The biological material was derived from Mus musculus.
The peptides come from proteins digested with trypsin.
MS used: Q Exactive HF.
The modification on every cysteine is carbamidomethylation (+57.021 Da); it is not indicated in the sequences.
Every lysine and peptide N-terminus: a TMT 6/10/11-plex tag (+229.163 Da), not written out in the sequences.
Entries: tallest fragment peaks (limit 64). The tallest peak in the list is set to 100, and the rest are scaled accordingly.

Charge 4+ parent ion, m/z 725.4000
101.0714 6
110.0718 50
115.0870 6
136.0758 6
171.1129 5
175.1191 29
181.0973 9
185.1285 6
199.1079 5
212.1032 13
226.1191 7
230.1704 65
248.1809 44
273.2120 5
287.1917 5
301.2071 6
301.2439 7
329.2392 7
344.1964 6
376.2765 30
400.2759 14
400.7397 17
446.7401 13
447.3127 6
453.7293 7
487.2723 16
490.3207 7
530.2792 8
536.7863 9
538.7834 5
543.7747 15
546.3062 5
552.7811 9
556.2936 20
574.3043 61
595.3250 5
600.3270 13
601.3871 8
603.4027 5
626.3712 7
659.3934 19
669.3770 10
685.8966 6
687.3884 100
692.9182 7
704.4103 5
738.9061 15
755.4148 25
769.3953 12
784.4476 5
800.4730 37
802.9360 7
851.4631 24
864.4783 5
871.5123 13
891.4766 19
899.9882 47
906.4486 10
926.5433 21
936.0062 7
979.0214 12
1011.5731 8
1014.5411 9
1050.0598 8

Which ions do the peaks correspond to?
175.12 y1 +R, 926.54 y10, 738.91 y14^2, 802.94 y15^2 +Q, 851.46 y16^2 +P, 899.99 y17^2 +P, 600.33 y17^3, 979.02 y19^2 +SA, 1014.54 y20^2 +A, 1050.06 y21^2 +A, 287.19 b1 +G, 487.27 b3 +AE, 574.30 b4 +S, 687.39 b5 +I, 800.47 b6 +L, 871.51 b7 +A, 344.20 y3-NH3, 891.48 y17-NH3^2, 556.29 b4-H2O, 669.38 b5-H2O, 1011.57 b9-H2O, 546.31 a4, 659.39 a5, 171.11 internal AV, 185.13 internal LA, 226.12 internal PQ, 101.07 Imm-Q, 110.07 Imm-H, 230.17 intact tag

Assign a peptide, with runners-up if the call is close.
#1 GAESILAASAPPQHQERPGAVAIGSVR	99%

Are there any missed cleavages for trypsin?
None.

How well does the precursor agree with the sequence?
The calculated value is m/z 725.3991, and the resulting error is +1.2 ppm.

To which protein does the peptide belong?
Ataxin-2-like protein (Atxn2l, Q7TQH0), residues 72 to 98.